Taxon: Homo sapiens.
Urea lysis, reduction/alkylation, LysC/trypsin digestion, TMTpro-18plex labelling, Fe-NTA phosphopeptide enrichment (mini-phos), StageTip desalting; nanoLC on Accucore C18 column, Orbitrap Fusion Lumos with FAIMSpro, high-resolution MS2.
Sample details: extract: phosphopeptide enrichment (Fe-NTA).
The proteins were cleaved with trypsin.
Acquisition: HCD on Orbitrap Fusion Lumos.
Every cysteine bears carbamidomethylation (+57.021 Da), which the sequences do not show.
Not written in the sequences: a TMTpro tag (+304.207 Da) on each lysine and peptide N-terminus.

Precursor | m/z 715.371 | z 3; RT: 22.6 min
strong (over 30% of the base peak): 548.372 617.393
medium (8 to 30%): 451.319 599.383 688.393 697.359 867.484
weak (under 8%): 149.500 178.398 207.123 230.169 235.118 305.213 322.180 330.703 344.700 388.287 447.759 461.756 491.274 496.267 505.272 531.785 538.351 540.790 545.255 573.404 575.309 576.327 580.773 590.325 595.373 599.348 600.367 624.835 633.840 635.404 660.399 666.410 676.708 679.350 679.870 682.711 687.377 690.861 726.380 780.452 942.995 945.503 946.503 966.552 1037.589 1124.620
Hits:
  S(ph)NSLPHSAVSNAGSK (tentative)
  SNS(ph)LPHSAVSNAGSK (tentative)
Too few site-determining ions to place the modification firmly.
Taxon: Homo sapiens
Peak annotations for the leading candidate: 451.32 [y1+] | 538.35 [y2+] | 595.37 [y3+] | 666.41 [y4+] | 780.45 [y5+] | 867.48 [y6+] | 966.55 [y7+] | 1037.59 [y8+] | 1124.62 [y9+] | 679.87 [y11++] | 491.27 [y12+++] | 575.31 [b3-H3PO4+] | 688.39 [b4-H3PO4+] | 461.76 [b6-H3PO4++] | 505.27 [b7-H3PO4++] | 545.26 [b7-H2O++] | 540.79 [b8-H3PO4++] | 580.77 [b8-H2O++] | 590.33 [b9-H3PO4++] | 633.84 [b10-H3PO4++] | 690.86 [b11-H3PO4++] | 726.38 [b12-H3PO4++] | 682.71 [precursor-H3PO4+++] | 305.21 [tag ion]